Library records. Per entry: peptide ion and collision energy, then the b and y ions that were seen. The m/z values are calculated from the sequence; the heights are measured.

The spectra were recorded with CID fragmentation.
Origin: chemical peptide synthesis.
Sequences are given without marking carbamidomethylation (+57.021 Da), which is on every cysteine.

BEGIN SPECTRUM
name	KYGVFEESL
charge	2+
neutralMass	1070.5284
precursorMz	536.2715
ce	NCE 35
Product m/z,INTENSITY [%],assignment
219.134,48,y2
292.166,8,b2
348.177,16,y3
349.187,4,b3
427.208,4,b7(2+)
448.255,100,b4
470.724,32,b8(2+)
477.219,22,y4
595.324,44,b5
624.288,70,y5
723.356,2,y6
724.366,44,b6
780.377,8,y7
853.409,76,b7
940.441,66,b8
END SPECTRUM

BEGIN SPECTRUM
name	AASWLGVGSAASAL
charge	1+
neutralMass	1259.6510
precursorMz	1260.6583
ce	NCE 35
Product m/z,INTENSITY [%],assignment
576.299,5,y7
675.367,11,y8
685.367,19,b7
732.389,38,y9
742.388,8,b8
829.420,8,b9
845.473,30,y10
900.457,57,b10
971.495,57,b11
1031.552,14,y11
1058.526,59,b12
1118.584,16,y12
1129.564,100,b13
END SPECTRUM

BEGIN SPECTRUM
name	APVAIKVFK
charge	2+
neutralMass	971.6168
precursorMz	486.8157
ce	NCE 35
Product m/z,INTENSITY [%],assignment
147.113,2,y1
169.097,18,b2
268.166,19,b3
294.181,9,y2
339.203,14,b4
340.229,2,b7(2+)
353.237,3,y6(2+)
393.250,13,y3
402.771,38,y7(2+)
451.297,100,y8(2+)
452.287,74,b5
521.345,17,y4
580.382,5,b6
634.429,31,y5
679.450,10,b7
705.466,71,y6
804.534,53,y7
826.519,17,b8
901.587,3,y8
END SPECTRUM

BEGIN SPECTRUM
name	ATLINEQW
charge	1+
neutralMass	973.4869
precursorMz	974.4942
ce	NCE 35
Product m/z,INTENSITY [%],assignment
333.156,5,y2
399.260,6,b4
462.198,3,y3
513.303,8,b5
576.241,25,y4
642.346,51,b6
689.325,14,y5
770.404,100,b7
802.409,19,y6
903.457,2,y7
END SPECTRUM

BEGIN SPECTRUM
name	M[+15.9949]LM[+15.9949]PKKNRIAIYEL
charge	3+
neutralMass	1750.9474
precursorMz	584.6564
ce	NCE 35
Product m/z,INTENSITY [%],assignment
261.145,2,y2
408.162,1,b3
424.208,2,y3
572.820,2,b9(2+)
608.329,4,y5
633.310,5,b5
664.881,12,b11(2+)
672.904,3,y11(2+)
746.412,40,b12(2+)
802.963,2,y13(2+)
810.934,100,b13(2+)
END SPECTRUM

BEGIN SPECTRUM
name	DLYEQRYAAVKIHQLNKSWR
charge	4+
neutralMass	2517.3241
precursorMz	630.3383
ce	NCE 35
Product m/z,INTENSITY [%],assignment
229.118,1,b2
448.230,2,y3
470.277,1,y11(3+)
493.956,1,y12(3+)
534.789,2,y8(2+)
572.634,1,b14(3+)
576.325,1,y4
591.331,5,y9(2+)
610.328,1,b15(3+)
655.378,2,y10(2+)
666.710,12,y16(3+)
690.368,2,y5
691.041,2,b17(3+)
704.912,4,y11(2+)
709.724,15,y17(3+)
740.431,7,y12(2+)
764.078,100,y18(3+)
775.949,3,y13(2+)
794.418,2,b13(2+)
803.452,2,y6
805.384,4,b6
857.481,2,y14(2+)
858.447,2,b14(2+)
END SPECTRUM

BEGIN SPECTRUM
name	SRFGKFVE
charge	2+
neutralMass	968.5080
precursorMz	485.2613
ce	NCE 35
Product m/z,INTENSITY [%],assignment
148.060,4,y1
244.140,5,b2
247.129,24,y2
362.200,11,b6(2+)
391.209,2,b3
394.197,5,y3
411.735,100,b7(2+)
441.745,2,y7(2+)
448.230,6,b4
576.325,41,b5
579.314,6,y5
723.394,19,b6
726.382,4,y6
822.462,7,b7
END SPECTRUM